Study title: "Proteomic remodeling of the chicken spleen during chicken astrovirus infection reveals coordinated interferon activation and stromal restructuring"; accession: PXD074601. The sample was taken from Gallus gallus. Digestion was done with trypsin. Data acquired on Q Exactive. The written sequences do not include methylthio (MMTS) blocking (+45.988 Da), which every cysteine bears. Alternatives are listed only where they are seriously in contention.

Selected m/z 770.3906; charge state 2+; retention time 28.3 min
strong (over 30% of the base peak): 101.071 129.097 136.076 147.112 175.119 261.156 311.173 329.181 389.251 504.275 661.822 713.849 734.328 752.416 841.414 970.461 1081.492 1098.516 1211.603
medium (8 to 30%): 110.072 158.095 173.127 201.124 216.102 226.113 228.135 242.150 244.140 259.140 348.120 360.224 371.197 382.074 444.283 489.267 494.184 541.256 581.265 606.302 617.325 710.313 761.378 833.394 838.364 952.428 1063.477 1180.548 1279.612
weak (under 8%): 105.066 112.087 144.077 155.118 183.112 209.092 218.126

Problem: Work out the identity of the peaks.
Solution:
y1	147.112
y2	261.156
y3	360.224
y4	489.267
y5	617.325
y7	841.414
y8	970.461
y9	1098.516
y10	1211.603
y10²⁺	606.302
y12²⁺	713.849
b2	201.124
b3	329.181
b10	1180.548
b11	1279.612
y9-NH3	1081.492
y9-NH3²⁺	541.256
y11-NH3²⁺	661.822
b2-H2O	183.112
b3-H2O	311.173
a2	173.127
parent-H2O²⁺	761.378
int. QL	242.150
imm. Q	101.071
imm. H	110.072

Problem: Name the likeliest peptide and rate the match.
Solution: LSQLQESHQEVNK 0.99

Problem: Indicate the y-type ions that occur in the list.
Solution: y1, y2, y3, y4, y5, y7, y8, y9, y10 and y12.

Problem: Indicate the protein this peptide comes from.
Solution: Epidermal growth factor receptor substrate 15-like 1 (EPS15L1, A0A8V1AID8), residues 547 to 559.

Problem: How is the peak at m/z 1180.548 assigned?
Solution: It is b10 at m/z 1180.548: the first 10 residues (LSQLQESHQE), charge 1+.